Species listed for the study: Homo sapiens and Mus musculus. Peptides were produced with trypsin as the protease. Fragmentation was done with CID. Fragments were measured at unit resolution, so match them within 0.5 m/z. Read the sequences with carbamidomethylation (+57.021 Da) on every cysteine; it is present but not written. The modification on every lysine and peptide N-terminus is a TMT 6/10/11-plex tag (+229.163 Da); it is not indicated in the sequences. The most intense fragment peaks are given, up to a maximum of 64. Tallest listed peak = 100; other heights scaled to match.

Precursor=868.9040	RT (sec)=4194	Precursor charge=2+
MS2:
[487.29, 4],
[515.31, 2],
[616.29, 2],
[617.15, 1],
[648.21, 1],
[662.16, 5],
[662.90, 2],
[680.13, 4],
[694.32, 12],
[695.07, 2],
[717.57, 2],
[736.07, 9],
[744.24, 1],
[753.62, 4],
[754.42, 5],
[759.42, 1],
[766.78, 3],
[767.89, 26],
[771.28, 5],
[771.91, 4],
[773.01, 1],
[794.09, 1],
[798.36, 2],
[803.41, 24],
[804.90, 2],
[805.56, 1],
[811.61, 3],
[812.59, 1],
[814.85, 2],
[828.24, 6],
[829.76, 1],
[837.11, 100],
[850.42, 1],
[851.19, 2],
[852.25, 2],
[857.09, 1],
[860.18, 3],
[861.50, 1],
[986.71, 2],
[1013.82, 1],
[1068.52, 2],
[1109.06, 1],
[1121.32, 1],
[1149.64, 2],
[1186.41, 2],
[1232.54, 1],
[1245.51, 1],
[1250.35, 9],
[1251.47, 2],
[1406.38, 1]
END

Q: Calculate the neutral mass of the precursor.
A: 1735.793 Da, found by subtracting 1.00728 from the m/z and multiplying the difference by 2.

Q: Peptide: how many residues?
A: Its length is 12 residues.

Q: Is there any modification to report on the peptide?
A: Yes, namely oxidation on M5.

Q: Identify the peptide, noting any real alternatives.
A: QEEQM(ox)ETEHFAL
How sure: 0.99

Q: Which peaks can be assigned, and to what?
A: 694.32 = b9²⁺ | 767.89 = b10²⁺ | 803.41 = b11²⁺ | 828.24 = y7-H2O | 1250.35 = y10 or b8

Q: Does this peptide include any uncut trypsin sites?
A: Zero.

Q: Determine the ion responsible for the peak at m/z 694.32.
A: m/z 694.32 is labelled b9²⁺, which refers to the first 9 residues (QEEQMETEH), charge 2+.

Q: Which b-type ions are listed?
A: b9, b10 and b11.